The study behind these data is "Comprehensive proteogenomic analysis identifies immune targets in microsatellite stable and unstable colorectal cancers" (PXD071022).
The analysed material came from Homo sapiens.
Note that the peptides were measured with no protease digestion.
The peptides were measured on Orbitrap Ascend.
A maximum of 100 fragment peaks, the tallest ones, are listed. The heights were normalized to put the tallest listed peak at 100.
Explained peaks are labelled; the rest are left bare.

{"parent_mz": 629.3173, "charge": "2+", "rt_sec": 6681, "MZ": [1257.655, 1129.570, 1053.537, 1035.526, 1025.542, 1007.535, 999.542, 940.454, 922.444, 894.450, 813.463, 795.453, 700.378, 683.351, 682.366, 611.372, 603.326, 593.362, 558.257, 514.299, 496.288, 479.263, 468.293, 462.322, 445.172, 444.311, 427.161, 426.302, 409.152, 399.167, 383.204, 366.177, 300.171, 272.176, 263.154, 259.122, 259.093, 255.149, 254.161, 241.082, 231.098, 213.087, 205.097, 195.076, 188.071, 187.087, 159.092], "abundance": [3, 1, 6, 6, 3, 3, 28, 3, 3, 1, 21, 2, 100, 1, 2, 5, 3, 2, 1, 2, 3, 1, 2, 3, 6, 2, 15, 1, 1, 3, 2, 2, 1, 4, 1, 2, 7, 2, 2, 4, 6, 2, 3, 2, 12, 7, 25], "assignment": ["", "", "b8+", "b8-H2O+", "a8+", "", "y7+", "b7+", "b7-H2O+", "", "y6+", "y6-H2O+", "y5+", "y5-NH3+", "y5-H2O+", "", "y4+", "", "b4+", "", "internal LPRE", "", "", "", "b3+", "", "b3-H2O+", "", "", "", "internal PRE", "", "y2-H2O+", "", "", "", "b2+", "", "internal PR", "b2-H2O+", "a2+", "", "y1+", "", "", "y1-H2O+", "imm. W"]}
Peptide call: EEWLPRELW
Estimated probability: 0.99
Alternatives: -
Mods: none
Formula: C60H84N14O16
Error: +0.9 ppm
Protein match: Endonuclease III-like protein 1 (NTHL1, P78549)
Taxon: Homo sapiens
Measured neutral mass: 1256.620 Da
Order not shown by the fragments: R6-E7